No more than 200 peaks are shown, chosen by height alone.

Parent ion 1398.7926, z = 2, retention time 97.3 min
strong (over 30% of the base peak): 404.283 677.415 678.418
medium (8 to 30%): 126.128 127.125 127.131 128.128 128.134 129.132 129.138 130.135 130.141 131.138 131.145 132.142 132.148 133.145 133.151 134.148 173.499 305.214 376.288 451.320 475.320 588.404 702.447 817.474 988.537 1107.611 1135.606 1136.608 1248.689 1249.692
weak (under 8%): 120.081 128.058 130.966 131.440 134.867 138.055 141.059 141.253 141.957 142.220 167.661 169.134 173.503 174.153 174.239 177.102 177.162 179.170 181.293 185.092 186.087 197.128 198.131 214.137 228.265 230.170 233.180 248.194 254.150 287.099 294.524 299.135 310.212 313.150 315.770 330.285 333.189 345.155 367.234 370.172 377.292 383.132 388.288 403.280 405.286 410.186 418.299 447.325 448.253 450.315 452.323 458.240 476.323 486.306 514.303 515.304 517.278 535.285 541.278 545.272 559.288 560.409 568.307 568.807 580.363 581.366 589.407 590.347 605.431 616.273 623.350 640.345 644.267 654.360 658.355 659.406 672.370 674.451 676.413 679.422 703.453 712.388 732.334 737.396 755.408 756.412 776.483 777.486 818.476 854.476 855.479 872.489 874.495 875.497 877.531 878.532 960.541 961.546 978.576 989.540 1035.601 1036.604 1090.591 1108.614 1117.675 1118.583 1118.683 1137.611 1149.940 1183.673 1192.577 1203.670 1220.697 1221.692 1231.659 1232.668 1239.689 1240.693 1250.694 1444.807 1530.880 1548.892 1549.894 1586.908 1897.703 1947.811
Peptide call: [TMTpro]-VALNDGNFIPVLGFGTTVPEK[TMTpro]
Confidence: almost certain
Could also be: nothing close
Formula: C117[13C]14H208N26[15N]4O36
Mass error: -0.4 ppm
Matched intensity: 84%
Bond coverage: 18 of 20
Protein match: 3-alpha-hydroxysteroid dehydrogenase (Akr1c9, P23457)
Species: Rattus norvegicus
Order taken from the database: P10-V11, G13-F14
Explained peaks: 120.08 = imm F, 126.13 = reporter ion, 127.13 = reporter ion, 127.13 = reporter ion, 128.13 = reporter ion, 128.13 = reporter ion, 129.13 = reporter ion, 129.14 = reporter ion, 130.14 = reporter ion, 130.14 = reporter ion, 131.14 = reporter ion, 131.15 = reporter ion, 132.14 = reporter ion, 132.15 = reporter ion, 133.15 = reporter ion, 133.15 = reporter ion, 134.15 = reporter ion, 169.13 = int. PV-CO, 197.13 = int. PV, 198.13 = int. PV 13C, 287.10 = int. NDG, 305.21 = tag ion, 310.21 = int. IPV, 367.23 = int. PVLG, 376.29 = a1, 377.29 = a1 13C, 404.28 = b1, 405.29 = b1 13C, 447.33 = a2, 451.32 = y1, 452.32 = y1 13C, 475.32 = b2, 476.32 = b2 13C, 514.30 = int. PVLGF, 560.41 = a3, 580.36 = y2, 581.37 = y2 13C, 588.40 = b3, 589.41 = b3 13C, 659.41 = y3-H2O, 674.45 = a4, 677.42 = y3, 678.42 = y3 13C, 679.42 = y3 13C2, 702.45 = b4, 703.45 = b4 13C, 776.48 = y4, 777.49 = y4 13C, 817.47 = b5, 818.48 = b5 13C, 874.50 = b6, 875.50 = b6 13C, 877.53 = y5, 878.53 = y5 13C, 960.54 = a7, 961.55 = a7 13C, 978.58 = y6, 988.54 = b7, 989.54 = b7 13C, 1035.60 = y7, 1036.60 = y7 13C, 1107.61 = a8, 1108.61 = a8 13C, 1118.58 = b8-NH3, 1135.61 = b8, 1136.61 = b8 13C, 1137.61 = b8 13C2, 1220.70 = a9, 1221.69 = a9 13C, 1231.66 = b9-NH3, 1232.67 = b9-NH3 13C, 1239.69 = y9, 1240.69 = y9 13C, 1248.69 = b9, 1249.69 = b9 13C, 1250.69 = b9 13C2, 1444.81 = b11, 1530.88 = y12-H2O, 1548.89 = y12

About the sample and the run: The material is from Rattus norvegicus. The sample: material: whole brain. Proteins were proteolysed with trypsin. Setup: Orbitrap Fusion, HCD.